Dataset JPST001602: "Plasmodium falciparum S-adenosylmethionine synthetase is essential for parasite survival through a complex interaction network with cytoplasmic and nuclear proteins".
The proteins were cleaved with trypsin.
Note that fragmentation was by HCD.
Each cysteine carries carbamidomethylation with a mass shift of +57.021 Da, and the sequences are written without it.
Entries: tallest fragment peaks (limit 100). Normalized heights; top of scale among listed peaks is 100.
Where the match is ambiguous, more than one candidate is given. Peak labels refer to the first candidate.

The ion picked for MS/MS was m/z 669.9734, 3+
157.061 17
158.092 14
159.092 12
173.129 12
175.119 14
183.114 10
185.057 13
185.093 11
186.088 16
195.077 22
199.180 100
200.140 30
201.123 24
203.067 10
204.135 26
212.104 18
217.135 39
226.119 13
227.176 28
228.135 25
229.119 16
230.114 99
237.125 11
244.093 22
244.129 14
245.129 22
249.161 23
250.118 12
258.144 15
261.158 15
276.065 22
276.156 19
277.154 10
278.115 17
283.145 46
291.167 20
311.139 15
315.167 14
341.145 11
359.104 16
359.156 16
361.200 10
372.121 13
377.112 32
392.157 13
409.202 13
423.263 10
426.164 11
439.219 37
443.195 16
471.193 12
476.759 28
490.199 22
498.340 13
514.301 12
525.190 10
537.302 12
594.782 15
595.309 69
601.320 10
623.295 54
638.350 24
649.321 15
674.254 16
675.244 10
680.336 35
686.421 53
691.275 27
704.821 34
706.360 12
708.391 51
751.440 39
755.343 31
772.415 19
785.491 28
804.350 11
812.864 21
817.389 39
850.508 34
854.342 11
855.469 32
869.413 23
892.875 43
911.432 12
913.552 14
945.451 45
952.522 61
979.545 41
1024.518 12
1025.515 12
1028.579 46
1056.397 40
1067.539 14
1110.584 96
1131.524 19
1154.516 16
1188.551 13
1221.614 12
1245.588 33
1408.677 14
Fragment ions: y2 (276.156) | y3 (439.219) | y5 (595.309) | y6 (708.391) | y7 (855.469) | y8 (952.522) | y8^2+ (476.759) | y9 (1067.539) | b2 (244.129) | b3 (359.156) | b4 (490.199) | b6 (691.275) | b7 (854.342) | b8^2+ (471.193) | b9 (1056.397) | y2-H2O (258.144) | b2-H2O (226.119) | b3-H2O (341.145) | b6-NH3 (674.254) | internal PFLGV (514.301)
Proposed sequence: DKDMSNYSDPFLGVYEK (confidence 99%)
Molecular formula: C89H130N20O31S | Error: +2.6 ppm | Bond coverage: 12 of 16 | Stretches of unproven order: D1-K2, S5-N6, G13-V14, E16-K17